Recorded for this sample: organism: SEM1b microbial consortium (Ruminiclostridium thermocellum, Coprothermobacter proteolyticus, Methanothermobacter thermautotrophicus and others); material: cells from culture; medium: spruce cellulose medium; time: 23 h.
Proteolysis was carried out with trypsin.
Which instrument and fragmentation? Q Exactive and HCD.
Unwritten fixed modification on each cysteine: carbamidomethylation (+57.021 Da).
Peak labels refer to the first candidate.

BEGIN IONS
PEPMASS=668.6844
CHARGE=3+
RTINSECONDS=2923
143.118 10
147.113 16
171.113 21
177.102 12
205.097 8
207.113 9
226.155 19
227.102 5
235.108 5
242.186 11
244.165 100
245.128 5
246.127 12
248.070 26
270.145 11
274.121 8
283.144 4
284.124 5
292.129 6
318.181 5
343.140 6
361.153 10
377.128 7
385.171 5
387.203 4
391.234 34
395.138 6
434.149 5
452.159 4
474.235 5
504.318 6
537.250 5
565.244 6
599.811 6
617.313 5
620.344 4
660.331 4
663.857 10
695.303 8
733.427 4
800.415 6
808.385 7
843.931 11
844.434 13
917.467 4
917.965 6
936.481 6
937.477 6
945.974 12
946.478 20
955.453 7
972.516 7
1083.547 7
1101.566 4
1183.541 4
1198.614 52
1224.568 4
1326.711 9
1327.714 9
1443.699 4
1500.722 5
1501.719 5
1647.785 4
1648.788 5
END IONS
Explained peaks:
  147.113 y1 +K
  244.165 y2 +P
  391.234 y3 +F
  504.318 y4 +I
  972.516 y8
  1101.566 y9 +Q[+0.9840]
  1198.614 y10 +P
  599.811 y10++
  1326.711 y11 +K
  663.857 y11++
  800.415 y13++ +CI
  843.931 y14++ +S
  917.467 y15++ +F
  945.974 y16++ +G
  171.113 b2 +LG
  318.181 b3 +F
  565.244 b5 +SC
  1500.722 b13
  226.155 y2-H2O
  1083.547 y9-H2O
  387.203 b4-H2O
  660.331 b12-H2O++
  143.118 a2
  537.250 a5
  177.102 int(GF-CO)
  205.097 int(GF)
  207.113 int(FS-CO)
  227.102 int(PQ[+0.9840])
  235.108 int(FS)
  242.186 int(IK)
  245.128 int(FP)
  246.127 int(CI-CO)
  248.070 int(SC)
  274.121 int(CI)
  284.124 int(PQ[+0.9840]G)
  292.129 int(GFS)
  343.140 int(SCI-H2O)
  361.153 int(SCI)
  377.128 int(FSC-H2O)
  385.171 int(PQ[+0.9840]GT)
  395.138 int(FSC)
  452.159 int(GFSC)
  695.303 int(PQ[+0.9840]GTFY)
  844.434 y14++ iso1
  917.965 y15++ iso1
  946.478 y16++ iso1
  1327.714 y11 iso1
  1501.719 b13 iso1
Suggested sequence: LGFSCIKPQ[+0.9840]GTFYIFPK
Conf.: 98%
Could also be: -
Elemental formula: C97H142N20O24S; Precursor mass error: +4.3 ppm; Backbone bonds with an ion: 13 of 16; Stretches of unproven order: G10-Y13